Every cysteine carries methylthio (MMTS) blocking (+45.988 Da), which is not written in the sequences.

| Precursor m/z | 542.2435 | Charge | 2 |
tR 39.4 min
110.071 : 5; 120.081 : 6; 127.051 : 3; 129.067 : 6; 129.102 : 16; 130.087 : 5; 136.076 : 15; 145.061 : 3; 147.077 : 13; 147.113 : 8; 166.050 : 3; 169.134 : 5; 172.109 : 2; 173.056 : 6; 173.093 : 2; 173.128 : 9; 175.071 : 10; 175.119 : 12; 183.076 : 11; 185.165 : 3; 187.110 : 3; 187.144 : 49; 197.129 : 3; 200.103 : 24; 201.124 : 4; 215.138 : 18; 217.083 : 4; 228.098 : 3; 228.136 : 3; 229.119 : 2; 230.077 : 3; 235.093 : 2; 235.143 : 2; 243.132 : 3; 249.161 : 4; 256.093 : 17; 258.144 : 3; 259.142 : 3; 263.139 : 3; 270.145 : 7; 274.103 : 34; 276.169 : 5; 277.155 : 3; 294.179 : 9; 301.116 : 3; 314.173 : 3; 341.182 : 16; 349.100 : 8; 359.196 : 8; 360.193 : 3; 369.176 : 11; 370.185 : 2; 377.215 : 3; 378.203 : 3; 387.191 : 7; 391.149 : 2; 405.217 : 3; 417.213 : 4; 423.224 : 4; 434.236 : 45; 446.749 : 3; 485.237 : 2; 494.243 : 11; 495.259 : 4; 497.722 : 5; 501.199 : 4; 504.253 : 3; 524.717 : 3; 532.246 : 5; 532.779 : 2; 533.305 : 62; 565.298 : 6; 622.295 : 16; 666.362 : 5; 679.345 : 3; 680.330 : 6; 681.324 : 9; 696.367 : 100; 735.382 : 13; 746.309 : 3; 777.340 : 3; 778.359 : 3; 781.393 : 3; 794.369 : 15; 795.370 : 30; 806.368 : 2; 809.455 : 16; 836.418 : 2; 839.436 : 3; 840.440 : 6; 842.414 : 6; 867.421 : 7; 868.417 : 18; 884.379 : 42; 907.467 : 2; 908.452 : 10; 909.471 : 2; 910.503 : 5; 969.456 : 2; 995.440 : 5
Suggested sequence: AQCIQSMTR
ID confidence: 99%
PTMs: only the fixed ones
Chemical formula: C41H74N14O14S3
Precursor error: +4.9 ppm
Explained intensity: 16%
Bond coverage: 6 of 8
Observed mass: 1082.472 Da
Annotation: a2 at 172.109; y1 at 175.119; b2-NH3 at 183.076; b2 at 200.103; y2-NH3 at 259.142; y2 at 276.169; b3 at 349.100; y4 at 494.243; y8-H2O²⁺ at 497.722; y5 at 622.295; y6 at 735.382; y7 at 884.379
Probably co-isolated: SSINDAAEFK, charge 2, m/z 541.26; its peaks: y1 at 147.113; b2 at 175.071; y2 at 294.179; y3 at 423.224; y5 at 565.298; y6 at 680.330; y7 at 794.369

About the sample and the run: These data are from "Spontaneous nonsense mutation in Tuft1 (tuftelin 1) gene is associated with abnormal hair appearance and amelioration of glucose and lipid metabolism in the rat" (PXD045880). Sample origin: Rattus norvegicus. Experimental condition: strain: BXH6 recombinant inbred; material: liver; genotype: Tuft1 nonsense mutant. The proteins had been digested by trypsin. Instrument: Orbitrap Exploris 480, HCD.